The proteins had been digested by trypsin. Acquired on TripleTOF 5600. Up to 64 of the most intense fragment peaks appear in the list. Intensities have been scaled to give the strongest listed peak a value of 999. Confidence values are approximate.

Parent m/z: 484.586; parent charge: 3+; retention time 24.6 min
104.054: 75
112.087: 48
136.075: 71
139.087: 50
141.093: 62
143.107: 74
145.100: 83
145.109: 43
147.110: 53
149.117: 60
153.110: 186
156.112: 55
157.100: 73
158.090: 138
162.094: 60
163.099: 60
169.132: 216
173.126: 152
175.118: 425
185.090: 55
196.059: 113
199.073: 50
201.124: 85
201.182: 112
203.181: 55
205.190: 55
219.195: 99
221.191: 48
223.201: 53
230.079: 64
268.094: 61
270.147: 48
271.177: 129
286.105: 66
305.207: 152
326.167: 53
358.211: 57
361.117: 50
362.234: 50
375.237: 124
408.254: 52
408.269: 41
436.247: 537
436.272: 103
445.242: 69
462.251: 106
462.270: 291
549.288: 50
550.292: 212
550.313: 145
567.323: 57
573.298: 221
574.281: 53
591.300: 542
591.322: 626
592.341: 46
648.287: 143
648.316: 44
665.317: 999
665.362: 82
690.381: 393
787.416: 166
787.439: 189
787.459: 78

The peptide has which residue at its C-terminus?
Arginine [R].

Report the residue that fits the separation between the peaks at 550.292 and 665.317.
Taking the difference yields 115.025, in agreement with aspartate (D), residue mass 115.027.

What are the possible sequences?
(itraq8)-MNDPVESSLR
How sure: confident

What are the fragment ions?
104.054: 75 Imm-M
112.087: 48 Imm-R-NH3
136.075: 71 unknown
139.087: 50 unknown
141.093: 62 unknown
143.107: 74 unknown
145.100: 83 unknown
145.109: 43 unknown
147.110: 53 unknown
149.117: 60 unknown
153.110: 186 unknown
156.112: 55 unknown
157.100: 73 unknown
158.090: 138 y_1-NH3
162.094: 60 unknown
163.099: 60 unknown
169.132: 216 unknown
173.126: 152 internal SL-CO
175.118: 425 y_1
185.090: 55 unknown
196.059: 113 unknown
199.073: 50 unknown
201.124: 85 internal SL
201.182: 112 unknown
203.181: 55 unknown
205.190: 55 unknown
219.195: 99 unknown
221.191: 48 unknown
223.201: 53 unknown
230.079: 64 unknown
268.094: 61 unknown
270.147: 48 unknown
271.177: 129 y_2-NH3
286.105: 66 unknown
305.207: 152 unknown
326.167: 53 internal PVE
358.211: 57 y_3-NH3
361.117: 50 unknown
362.234: 50 unknown
375.237: 124 y_3
408.254: 52 a_1
408.269: 41 unknown
436.247: 537 b_1
436.272: 103 unknown
445.242: 69 y_4-NH3
462.251: 106 unknown
462.270: 291 y_4
549.288: 50 unknown
550.292: 212 b_2
550.313: 145 unknown
567.323: 57 unknown
573.298: 221 y_5-H2O
574.281: 53 y_5-NH3
591.300: 542 y_5
591.322: 626 unknown
592.341: 46 unknown
648.287: 143 b_3-NH3
648.316: 44 unknown
665.317: 999 b_3
665.362: 82 unknown
690.381: 393 y_6
787.416: 166 unknown
787.439: 189 y_7
787.459: 78 unknown

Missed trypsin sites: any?
No.

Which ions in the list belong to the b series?
b1, b2 and b3.